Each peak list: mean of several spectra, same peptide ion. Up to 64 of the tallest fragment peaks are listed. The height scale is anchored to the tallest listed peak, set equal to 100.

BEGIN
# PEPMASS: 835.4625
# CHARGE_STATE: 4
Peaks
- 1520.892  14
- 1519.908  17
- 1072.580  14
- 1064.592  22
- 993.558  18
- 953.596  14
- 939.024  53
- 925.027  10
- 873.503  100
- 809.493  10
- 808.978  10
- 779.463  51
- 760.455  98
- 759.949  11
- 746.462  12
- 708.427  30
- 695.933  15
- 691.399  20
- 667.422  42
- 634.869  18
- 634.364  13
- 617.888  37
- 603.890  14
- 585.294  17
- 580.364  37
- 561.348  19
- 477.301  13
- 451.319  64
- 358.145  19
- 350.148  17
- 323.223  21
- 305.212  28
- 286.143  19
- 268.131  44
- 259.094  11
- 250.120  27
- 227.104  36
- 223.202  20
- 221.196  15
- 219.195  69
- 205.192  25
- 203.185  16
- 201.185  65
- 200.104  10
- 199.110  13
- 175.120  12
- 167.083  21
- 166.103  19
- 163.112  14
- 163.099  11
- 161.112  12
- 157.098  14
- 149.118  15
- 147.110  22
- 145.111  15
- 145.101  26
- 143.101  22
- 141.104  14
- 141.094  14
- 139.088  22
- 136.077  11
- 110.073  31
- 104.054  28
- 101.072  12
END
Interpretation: [iTRAQ8plex]-SEK[iTRAQ8plex]PAIVGEPEMPSTIADVAQEK[iTRAQ8plex]
Reliability: 0.99
Alternative assignments: -
Formula: C125[13C]21H244N35[15N]3O47S
Calculated monoisotopic mass: 3337.8207 Da
Intensity explained: 59%
Protein: Dihydrofolate synthase/folylpolyglutamate synthase (folC, P08192)
Organism: Escherichia coli
Marked peaks:
imm(Q)	101.072
imm(M)	104.054
VG internal	157.098
EP-CO internal	199.110
AQ internal	200.104
EP internal	227.104
VGE-H2O internal	268.131
VGE internal	286.143
cleaved tag	305.212
PEM internal	358.145
y1+	451.319
b3++	477.301
b5++	561.348
y2+	580.364
PSTIAD internal	585.294
b6++	617.888
b7++	667.422
y3-NH3+	691.399
b8++	695.933
y3+	708.427
b9++	760.455
y4+	779.463
b10++	808.978
b10++ 13C	809.493
b11++	873.503
b12++	939.024
b3+	953.596
y6+	993.558
y7+	1064.592
b15-H2O++	1072.580
b9+	1519.908
b9+ 13C	1520.892

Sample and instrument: Sample origin: Escherichia coli. Peptides were fragmented with HCD.